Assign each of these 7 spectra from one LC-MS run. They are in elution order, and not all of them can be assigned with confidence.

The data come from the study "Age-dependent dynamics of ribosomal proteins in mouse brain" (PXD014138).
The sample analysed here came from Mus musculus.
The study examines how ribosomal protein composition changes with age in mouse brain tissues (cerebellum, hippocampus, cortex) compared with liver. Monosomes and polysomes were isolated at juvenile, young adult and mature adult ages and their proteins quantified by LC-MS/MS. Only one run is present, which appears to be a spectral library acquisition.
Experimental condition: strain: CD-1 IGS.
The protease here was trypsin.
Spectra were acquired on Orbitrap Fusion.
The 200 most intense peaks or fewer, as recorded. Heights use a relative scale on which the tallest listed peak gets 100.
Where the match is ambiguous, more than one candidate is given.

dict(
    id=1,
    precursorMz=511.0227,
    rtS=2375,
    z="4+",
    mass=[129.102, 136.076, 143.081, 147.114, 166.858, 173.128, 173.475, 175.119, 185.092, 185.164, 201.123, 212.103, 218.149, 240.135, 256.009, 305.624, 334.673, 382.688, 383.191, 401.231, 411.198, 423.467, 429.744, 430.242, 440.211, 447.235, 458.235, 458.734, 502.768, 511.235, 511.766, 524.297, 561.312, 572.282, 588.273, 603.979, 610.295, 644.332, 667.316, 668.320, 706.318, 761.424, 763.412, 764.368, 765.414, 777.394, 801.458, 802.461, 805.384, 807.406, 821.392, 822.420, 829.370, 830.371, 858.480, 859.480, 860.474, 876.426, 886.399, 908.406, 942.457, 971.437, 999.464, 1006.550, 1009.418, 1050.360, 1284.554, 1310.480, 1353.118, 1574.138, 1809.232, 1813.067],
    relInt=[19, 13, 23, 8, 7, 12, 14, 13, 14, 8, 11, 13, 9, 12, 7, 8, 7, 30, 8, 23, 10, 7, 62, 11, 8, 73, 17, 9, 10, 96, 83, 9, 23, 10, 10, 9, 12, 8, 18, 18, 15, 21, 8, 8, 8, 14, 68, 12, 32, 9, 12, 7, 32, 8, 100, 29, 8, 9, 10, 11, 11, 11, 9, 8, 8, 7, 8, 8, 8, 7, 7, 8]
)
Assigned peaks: 143.08 (b2+); 175.12 (y1+); 212.10 (b3-H2O+); 429.74 (y7++); 430.24 (y7++ 13C); 561.31 (y4+); 761.42 (y6+); 763.41 (y13++); 858.48 (y7+); 859.48 (y7+ 13C); 971.44 (b10+)
Matches:
- AASGTKEDPNLVPSISNK(+57.02)R - 0.40

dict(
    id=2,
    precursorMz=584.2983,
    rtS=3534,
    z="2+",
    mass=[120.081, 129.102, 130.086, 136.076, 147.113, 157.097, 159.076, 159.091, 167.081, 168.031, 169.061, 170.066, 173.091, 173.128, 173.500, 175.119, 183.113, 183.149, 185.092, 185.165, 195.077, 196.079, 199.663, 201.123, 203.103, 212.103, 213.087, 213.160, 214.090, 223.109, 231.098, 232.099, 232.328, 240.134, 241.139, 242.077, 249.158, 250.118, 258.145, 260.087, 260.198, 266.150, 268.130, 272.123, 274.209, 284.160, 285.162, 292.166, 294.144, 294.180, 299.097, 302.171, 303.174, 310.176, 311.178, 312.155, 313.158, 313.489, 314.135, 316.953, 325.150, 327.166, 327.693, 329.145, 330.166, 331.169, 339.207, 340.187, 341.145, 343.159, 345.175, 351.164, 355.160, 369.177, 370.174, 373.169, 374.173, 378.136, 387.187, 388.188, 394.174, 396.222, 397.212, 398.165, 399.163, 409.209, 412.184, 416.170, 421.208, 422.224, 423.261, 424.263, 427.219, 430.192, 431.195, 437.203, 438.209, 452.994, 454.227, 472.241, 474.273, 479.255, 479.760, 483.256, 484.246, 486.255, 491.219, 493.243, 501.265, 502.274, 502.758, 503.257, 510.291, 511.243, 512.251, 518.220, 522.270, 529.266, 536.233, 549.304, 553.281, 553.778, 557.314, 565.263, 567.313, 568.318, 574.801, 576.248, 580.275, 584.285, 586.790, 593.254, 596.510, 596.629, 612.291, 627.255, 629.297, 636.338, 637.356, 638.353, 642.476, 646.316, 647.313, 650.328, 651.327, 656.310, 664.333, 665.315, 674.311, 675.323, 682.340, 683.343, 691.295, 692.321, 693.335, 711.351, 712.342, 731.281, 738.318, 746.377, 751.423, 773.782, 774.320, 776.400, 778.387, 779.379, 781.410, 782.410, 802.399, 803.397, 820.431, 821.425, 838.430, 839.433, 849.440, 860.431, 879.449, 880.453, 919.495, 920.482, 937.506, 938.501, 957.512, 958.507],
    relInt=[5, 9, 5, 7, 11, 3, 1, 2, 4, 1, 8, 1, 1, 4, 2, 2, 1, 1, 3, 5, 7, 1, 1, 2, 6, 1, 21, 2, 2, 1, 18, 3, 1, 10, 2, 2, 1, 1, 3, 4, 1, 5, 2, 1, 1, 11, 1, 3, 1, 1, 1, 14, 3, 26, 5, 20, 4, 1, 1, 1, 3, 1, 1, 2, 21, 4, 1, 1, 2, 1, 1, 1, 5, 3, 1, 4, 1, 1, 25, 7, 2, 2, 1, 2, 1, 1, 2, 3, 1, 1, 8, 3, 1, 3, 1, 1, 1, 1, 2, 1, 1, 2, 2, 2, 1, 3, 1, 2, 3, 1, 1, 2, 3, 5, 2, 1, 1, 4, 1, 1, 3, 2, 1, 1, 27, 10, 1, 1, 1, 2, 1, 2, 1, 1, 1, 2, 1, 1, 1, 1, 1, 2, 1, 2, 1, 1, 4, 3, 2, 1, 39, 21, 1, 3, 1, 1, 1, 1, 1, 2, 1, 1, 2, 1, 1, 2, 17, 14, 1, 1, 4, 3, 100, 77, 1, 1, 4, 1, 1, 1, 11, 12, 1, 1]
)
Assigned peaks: 129.10 (y1-H2O+); 130.09 (y1-NH3+); 136.08 (imm Y); 147.11 (y1+); 157.10 (int(VG)); 173.13 (int(TV-CO)); 183.11 (int(TV-H2O)); 201.12 (int(TV)); 203.10 (a2+); 213.09 (b2-H2O+); 214.09 (b2-H2O+ 13C); 231.10 (b2+); 232.10 (b2+ 13C); 240.13 (int(TVG-H2O)); 241.14 (int(TVG-H2O) 13C); 242.08 (int(DGS-H2O)); 258.15 (int(TVG)); 260.09 (int(DGS)); 272.12 (int(GVD)); 284.16 (y5++); 292.17 (y2-H2O+); 302.17 (a3+); 303.17 (a3+ 13C); 310.18 (y2+); 311.18 (y2+ 13C); 312.16 (b3-H2O+); 313.16 (b3-H2O+ 13C); 329.15 (int(GVDG)); 330.17 (b3+); 331.17 (b3+ 13C); 369.18 (b4-H2O+); 373.17 (int(DGSL)); 374.17 (int(DGSL) 13C); 387.19 (b4+); 388.19 (b4+ 13C); 421.21 (int(GSLY)); 423.26 (y3+); 424.26 (y3+ 13C); 486.26 (b5+); 510.29 (y4+); 549.30 (y5-H2O+); 567.31 (y5+); 568.32 (y5+ 13C); 664.33 (y6-H2O+); 665.32 (y6-NH3+); 682.34 (y6+); 683.34 (y6+ 13C); 781.41 (y7+); 782.41 (y7+ 13C); 838.43 (y8+); 839.43 (y8+ 13C); 919.50 (y9-H2O+); 937.51 (y9+); 938.50 (y9+ 13C)
Matches:
- (+27.99)-TTVGVDGSLYK - 0.85
Elemental formula: C51H82N12O19; Calculated mass: 1166.5819 Da; Bonds covered: 9 of 10

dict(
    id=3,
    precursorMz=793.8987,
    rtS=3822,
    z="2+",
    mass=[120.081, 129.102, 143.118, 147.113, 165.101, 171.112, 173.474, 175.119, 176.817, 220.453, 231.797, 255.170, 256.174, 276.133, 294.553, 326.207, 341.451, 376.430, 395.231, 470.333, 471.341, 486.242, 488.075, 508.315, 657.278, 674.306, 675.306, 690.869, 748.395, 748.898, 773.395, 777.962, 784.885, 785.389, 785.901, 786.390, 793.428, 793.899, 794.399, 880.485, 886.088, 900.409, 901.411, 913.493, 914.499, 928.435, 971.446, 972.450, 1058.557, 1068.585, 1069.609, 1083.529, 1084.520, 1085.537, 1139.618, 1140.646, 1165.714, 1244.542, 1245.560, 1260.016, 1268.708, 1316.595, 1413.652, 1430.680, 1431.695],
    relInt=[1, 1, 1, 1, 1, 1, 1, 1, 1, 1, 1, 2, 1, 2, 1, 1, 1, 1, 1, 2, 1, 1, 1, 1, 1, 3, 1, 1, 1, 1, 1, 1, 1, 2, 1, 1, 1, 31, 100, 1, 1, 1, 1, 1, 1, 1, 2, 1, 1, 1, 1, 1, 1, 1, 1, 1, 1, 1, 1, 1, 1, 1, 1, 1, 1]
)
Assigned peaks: 175.12 (y1+); 255.17 (b2+); 256.17 (b2+ 13C); 326.21 (b3+); 486.24 (b4+); 657.28 (y6-NH3+); 674.31 (y6+); 675.31 (y6+ 13C); 784.89 (precursor-H2O++); 785.39 (precursor-NH3++); 793.90 (precursor++); 900.41 (y8-NH3+); 901.41 (y8-NH3+ 13C); 913.49 (b8+); 914.50 (b8+ 13C); 971.45 (y9-NH3+); 972.45 (y9-NH3+ 13C); 1084.52 (y10-NH3+)
Matches:
- (+27.99)-LLAC(+57.02)IASRPGQC(+57.02)GR - 0.40

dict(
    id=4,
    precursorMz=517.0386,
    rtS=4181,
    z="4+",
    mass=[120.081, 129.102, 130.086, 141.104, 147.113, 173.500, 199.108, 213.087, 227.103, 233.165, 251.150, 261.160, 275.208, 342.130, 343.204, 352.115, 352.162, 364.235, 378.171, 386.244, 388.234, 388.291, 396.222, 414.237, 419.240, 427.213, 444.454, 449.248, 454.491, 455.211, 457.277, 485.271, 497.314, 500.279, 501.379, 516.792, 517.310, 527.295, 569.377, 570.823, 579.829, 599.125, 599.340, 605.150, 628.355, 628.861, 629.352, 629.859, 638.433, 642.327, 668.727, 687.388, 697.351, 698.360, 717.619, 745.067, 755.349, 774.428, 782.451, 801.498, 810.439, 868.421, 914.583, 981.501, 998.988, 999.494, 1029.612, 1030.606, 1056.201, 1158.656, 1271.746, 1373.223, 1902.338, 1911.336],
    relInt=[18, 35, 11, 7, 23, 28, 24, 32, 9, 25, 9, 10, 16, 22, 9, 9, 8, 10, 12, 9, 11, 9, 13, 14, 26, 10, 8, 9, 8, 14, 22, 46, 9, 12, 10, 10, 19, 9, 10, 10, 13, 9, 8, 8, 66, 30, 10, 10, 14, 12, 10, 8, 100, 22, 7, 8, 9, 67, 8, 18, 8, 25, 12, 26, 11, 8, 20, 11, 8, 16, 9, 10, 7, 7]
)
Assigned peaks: 129.10 (y1-H2O+); 130.09 (y1-NH3+); 147.11 (y1+); 199.11 (b4-NH3++); 213.09 (int(PD)); 227.10 (b2-NH3+); 251.15 (int(HL)); 275.21 (y2+); 342.13 (int(PED)); 364.24 (int(HLI)); 388.29 (y3+); 396.22 (b4-H2O+); 414.24 (b4+); 419.24 (y10+++); 455.21 (int(DLPE)); 457.28 (a5+); 485.27 (b5+); 501.38 (y4+); 527.30 (int(LYHL)); 570.82 (y9-H2O++); 579.83 (y9++); 628.36 (y10++); 628.86 (y10++ 13C); 638.43 (y5+); 697.35 (b7+); 698.36 (b7+ 13C); 801.50 (y6+); 810.44 (b8+); 914.58 (y7+); 1029.61 (y8+); 1158.66 (y9+)
Matches:
- (+27.99)-SKGLAPDLPEDLYHLIKK - 0.80
- S(+27.99)KGLAPDLPEDLYHLIKK - 0.05
The peaks do not settle the modification site.

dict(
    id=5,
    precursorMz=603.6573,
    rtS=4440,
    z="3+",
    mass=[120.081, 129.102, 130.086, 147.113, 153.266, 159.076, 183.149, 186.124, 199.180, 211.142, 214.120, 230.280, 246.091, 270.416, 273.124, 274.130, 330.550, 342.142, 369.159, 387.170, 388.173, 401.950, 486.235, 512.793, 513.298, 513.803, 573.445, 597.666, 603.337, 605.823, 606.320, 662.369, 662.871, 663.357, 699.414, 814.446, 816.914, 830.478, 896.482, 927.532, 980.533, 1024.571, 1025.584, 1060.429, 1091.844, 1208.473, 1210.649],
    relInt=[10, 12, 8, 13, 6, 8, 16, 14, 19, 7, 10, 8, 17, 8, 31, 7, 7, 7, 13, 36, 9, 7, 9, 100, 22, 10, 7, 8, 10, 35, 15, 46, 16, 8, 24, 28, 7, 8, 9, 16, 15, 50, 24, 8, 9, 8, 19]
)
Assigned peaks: 129.10 (y1-H2O+); 130.09 (y1-NH3+); 147.11 (y1+); 183.15 (int(PI-CO)); 186.12 (int(NV-CO)); 211.14 (int(PI)); 214.12 (int(NV)); 246.09 (int(MN)); 273.12 (b2+); 274.13 (b2+ 13C); 369.16 (b3-H2O+); 387.17 (b3+); 388.17 (b3+ 13C); 486.24 (b4+); 512.79 (y9++); 513.30 (y9++ 13C); 513.80 (y9++ 13C2); 597.67 (precursor-H2O+++); 605.82 (y11++); 606.32 (y11++ 13C); 662.37 (y12++); 662.87 (y12++ 13C); 699.41 (y6+); 814.45 (y7+); 927.53 (y8+); 1024.57 (y9+); 1210.65 (y11+)
Matches:
- (+27.99)-IMNVIGEPIDERGPIK - 0.85
Elemental formula: C79H133N21O25S; Calculated mass: 1807.9502 Da; Bonds covered: 9 of 15

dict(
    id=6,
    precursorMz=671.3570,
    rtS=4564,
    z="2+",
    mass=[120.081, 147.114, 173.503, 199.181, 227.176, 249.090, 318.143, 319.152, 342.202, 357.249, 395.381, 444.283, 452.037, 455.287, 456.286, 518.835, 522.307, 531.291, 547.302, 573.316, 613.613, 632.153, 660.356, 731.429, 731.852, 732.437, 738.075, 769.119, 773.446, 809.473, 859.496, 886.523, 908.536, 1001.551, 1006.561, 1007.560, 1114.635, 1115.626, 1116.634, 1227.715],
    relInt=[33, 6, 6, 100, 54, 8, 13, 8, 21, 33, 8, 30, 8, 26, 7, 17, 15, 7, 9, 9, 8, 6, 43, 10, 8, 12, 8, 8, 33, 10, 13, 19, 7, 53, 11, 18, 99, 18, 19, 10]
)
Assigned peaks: 120.08 (imm F); 147.11 (y1+); 318.14 (b3-H2O+); 547.30 (y5+); 731.43 (y7+); 859.50 (y8+); 1006.56 (y9+)
Matches:
- TSFFQALGIT(+27.99)TK - 0.20
- TSFFQALGITT(+27.99)K - 0.20
The peaks do not settle the modification site.

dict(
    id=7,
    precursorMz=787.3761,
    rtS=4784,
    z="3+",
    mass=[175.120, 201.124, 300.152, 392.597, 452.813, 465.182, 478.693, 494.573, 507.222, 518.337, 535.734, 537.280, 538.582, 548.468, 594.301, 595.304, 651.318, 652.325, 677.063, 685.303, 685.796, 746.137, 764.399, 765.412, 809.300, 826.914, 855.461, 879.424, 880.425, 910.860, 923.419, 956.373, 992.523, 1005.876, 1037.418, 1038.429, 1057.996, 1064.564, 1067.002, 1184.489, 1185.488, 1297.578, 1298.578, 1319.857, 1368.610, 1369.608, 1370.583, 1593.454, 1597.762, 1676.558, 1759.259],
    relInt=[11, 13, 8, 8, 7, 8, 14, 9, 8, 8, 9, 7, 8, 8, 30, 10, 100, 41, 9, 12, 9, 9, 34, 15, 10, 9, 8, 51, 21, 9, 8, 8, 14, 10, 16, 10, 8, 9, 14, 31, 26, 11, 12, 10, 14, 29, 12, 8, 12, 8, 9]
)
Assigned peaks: 175.12 (y1+); 201.12 (b2+); 537.28 (y4+); 594.30 (y5+); 595.30 (y5+ 13C); 651.32 (y6+); 652.33 (y6+ 13C); 764.40 (y7+); 879.42 (y8+); 880.43 (y8+ 13C); 992.52 (y9+); 1037.42 (b10+); 1038.43 (b10+ 13C); 1184.49 (b11+); 1185.49 (b11+ 13C); 1297.58 (b12+); 1298.58 (b12+ 13C); 1368.61 (b13+)
Matches:
- SIPDGT(+27.99)EHGDFLALDLGGTNFR - 0.55
- (+27.99)-SIPDGTEHGDFLALDLGGTNFR - 0.20
The peaks do not settle the modification site.